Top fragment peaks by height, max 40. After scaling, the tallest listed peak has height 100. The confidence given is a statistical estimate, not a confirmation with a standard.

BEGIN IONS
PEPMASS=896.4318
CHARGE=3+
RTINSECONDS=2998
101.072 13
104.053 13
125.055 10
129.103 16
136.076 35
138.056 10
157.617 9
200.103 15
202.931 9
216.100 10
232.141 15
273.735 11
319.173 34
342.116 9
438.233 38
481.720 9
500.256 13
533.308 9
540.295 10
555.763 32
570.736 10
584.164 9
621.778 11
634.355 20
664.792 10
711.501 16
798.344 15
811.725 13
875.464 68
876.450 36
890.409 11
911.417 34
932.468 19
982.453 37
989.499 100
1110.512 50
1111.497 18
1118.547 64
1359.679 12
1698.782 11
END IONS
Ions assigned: 232.141 is y2, 319.173 is y3, 533.308 is y5, 634.355 is y6, 875.464 is y9, 438.233 is y9^2+, 932.468 is y10, 989.499 is y11, 1118.547 is y12, 1359.679 is y14, 798.344 is b6, 911.417 is b7, 982.453 is b8, 1110.512 is b9, 555.763 is b9^2+, 664.792 is b11^2+, 1698.782 is b14, 890.409 is prec-18^3+, 200.103 is internal AQ, 216.100 is internal SQ, 101.072 is immonium Q, 104.053 is immonium M, 136.076 is immonium Y
Shortlist:
1. DAYREYIAQMSQLEGGPGSTTISGR, probability 99%
Molecular formula: C113H179N33O41S; Precursor error: +2.9 ppm; Share of listed intensity explained: 75%; Backbone bonds with an ion: 13 of 24; Protein match: Kinase D-interacting substrate of 220 kDa (KIDINS220, Q9ULH0); Residues: 1385-1409; Taxon: Homo sapiens; Precursor neutral mass: 2686.274 Da; Residues the ladder does not order: D1-Y6, M10-S11, Q12-L13, P17-S19, T21-I22, G24-R25

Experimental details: The sample derives from Homo sapiens. Sample conditions: strain: HEK293T; medium: DMEM with 10% fetal calf serum and 2 mM glutamine; method: Q Exactive, HCD, label-free. The protease used was trypsin. Fragmentation was done with HCD.